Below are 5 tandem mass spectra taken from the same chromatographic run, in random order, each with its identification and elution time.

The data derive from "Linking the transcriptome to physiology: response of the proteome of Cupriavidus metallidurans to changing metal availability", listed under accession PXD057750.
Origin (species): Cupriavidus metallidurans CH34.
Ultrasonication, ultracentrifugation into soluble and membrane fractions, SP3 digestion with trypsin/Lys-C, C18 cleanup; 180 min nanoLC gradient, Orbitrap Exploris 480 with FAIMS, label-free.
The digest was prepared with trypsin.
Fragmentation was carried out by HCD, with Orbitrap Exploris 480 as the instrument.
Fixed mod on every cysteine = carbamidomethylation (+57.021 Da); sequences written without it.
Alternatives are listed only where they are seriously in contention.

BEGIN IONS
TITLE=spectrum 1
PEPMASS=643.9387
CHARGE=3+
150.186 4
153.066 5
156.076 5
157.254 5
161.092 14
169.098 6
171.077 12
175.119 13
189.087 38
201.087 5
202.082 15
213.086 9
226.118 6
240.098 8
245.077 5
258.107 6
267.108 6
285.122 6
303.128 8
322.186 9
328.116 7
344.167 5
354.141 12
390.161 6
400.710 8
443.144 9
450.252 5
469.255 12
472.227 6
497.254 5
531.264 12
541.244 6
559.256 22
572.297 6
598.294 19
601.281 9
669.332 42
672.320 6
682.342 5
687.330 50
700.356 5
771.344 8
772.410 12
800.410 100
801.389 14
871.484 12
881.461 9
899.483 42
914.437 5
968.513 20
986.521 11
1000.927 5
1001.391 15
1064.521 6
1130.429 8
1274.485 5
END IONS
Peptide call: SRGGNSPDDDEMAEFFR
Confidence: confident, 99%
Annotated peaks: [(175.12, "y1"), (322.19, "y2"), (469.26, "y3"), (598.29, "y4"), (669.33, "y5"), (1274.49, "y10"), (472.23, "b5"), (559.26, "b6"), (771.34, "b8"), (1001.39, "b10"), (1130.43, "b11"), (541.24, "b6-H2O"), (531.26, "a6"), (328.12, "internal-PDD")]
Recorded at 76.3 min

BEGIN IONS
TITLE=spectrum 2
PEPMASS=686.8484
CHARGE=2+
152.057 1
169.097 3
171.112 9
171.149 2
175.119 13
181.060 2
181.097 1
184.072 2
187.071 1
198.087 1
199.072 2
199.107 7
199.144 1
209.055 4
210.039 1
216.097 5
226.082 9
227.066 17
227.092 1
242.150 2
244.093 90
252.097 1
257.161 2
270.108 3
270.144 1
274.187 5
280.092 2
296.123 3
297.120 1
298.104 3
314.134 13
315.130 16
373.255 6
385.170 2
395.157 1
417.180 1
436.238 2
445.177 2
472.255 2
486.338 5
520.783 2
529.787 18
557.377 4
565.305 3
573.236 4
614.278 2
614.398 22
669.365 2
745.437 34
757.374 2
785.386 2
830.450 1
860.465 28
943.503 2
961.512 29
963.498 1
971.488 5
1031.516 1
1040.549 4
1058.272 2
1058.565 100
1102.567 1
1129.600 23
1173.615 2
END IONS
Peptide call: DQAPTDMGALVVR
Confidence: confident, 99%
Annotated peaks: [(175.12, "y1"), (274.19, "y2"), (373.26, "y3"), (486.34, "y4"), (557.38, "y5"), (614.40, "y6"), (745.44, "y7"), (860.47, "y8"), (961.51, "y9"), (1058.57, "y10"), (529.79, "y10^2"), (1129.60, "y11"), (565.31, "y11^2"), (244.09, "b2"), (315.13, "b3"), (257.16, "y2-NH3"), (943.50, "y9-H2O"), (472.26, "y9-H2O^2"), (1040.55, "y10-H2O"), (520.78, "y10-H2O^2"), (226.08, "b2-H2O"), (227.07, "b2-NH3"), (297.12, "b3-H2O"), (298.10, "b3-NH3"), (395.16, "b4-NH3"), (216.10, "a2"), (169.10, "internal-AP"), (171.11, "internal-PT-CO"), (171.15, "internal-VV-CO"), (181.10, "internal-PT-H2O"), (199.11, "internal-PT"), (199.14, "internal-VV"), (242.15, "internal-GAL"), (270.14, "internal-APT"), (296.12, "internal-PTD-H2O"), (314.13, "internal-PTD"), (385.17, "internal-APTD"), (445.18, "internal-PTDM"), (573.24, "internal-PTDMGA")]
Recorded at 75.5 min

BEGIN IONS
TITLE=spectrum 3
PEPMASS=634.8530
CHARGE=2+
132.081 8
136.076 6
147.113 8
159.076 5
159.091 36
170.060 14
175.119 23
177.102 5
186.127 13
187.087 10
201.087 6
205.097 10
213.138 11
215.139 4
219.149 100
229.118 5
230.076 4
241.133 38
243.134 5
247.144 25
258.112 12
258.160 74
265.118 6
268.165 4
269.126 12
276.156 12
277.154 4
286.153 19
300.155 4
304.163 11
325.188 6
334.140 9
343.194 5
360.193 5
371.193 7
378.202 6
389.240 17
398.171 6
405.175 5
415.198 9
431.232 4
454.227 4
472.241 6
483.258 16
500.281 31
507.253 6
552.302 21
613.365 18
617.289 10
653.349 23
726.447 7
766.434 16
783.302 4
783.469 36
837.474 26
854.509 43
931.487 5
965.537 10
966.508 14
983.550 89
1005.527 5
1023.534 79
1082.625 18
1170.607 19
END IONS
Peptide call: WVEAGLLPVER
Confidence: confident, 99%
Annotated peaks: [(175.12, "y1"), (304.16, "y2"), (500.28, "y4"), (613.37, "y5"), (726.45, "y6"), (783.47, "y7"), (854.51, "y8"), (983.55, "y9"), (1082.63, "y10"), (286.15, "b2"), (415.20, "b3"), (965.54, "b9"), (483.26, "y4-NH3"), (766.43, "y7-NH3"), (837.47, "y8-NH3"), (966.51, "y9-NH3"), (258.16, "a2"), (201.09, "internal-EA"), (229.12, "internal-VE"), (300.16, "internal-VEA"), (371.19, "internal-EAGL"), (159.09, "W immonium")]
Probable co-eluting peptide: VFGEALTYLEK/2 at m/z 635.34, with y1 147.11, b2 247.14, y2 276.16, y3 389.24, y4 552.30, y5 653.35, y9 1023.53, y10 1170.61
Recorded at 96.2 min

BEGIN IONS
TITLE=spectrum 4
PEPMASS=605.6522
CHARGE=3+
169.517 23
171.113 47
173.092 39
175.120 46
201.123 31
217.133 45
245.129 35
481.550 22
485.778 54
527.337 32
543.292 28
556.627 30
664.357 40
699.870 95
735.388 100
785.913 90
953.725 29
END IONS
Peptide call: FPTAAELDAAVSDRPVR
Confidence: confident, 99%
Annotated peaks: [(175.12, "y1"), (527.34, "y4"), (485.78, "y9^2"), (543.29, "y10^2"), (664.36, "y12^2"), (699.87, "y13^2"), (735.39, "y14^2"), (785.91, "y15^2"), (556.63, "y16^3"), (245.13, "b2"), (217.13, "a2"), (171.11, "internal-AV"), (173.09, "internal-TA")]
Recorded at 87.2 min

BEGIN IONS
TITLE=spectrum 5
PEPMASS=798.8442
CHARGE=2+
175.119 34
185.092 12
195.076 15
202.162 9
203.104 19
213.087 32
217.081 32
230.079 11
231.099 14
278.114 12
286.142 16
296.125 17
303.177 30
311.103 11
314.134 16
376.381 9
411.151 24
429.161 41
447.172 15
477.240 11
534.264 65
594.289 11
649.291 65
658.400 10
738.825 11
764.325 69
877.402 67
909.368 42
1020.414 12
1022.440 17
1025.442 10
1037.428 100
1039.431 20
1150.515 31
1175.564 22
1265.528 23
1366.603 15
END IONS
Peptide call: ETTDLCLDDGSTNR
Confidence: confident, 99%
Annotated peaks: [(175.12, "y1"), (477.24, "y4"), (534.26, "y5"), (649.29, "y6"), (764.33, "y7"), (877.40, "y8"), (1037.43, "y9"), (1150.52, "y10"), (1265.53, "y11"), (1366.60, "y12"), (231.10, "b2"), (447.17, "b4"), (1020.41, "y9-NH3"), (213.09, "b2-H2O"), (314.13, "b3-H2O"), (429.16, "b4-H2O"), (203.10, "a2"), (217.08, "internal-TD")]
Recorded at 42.0 min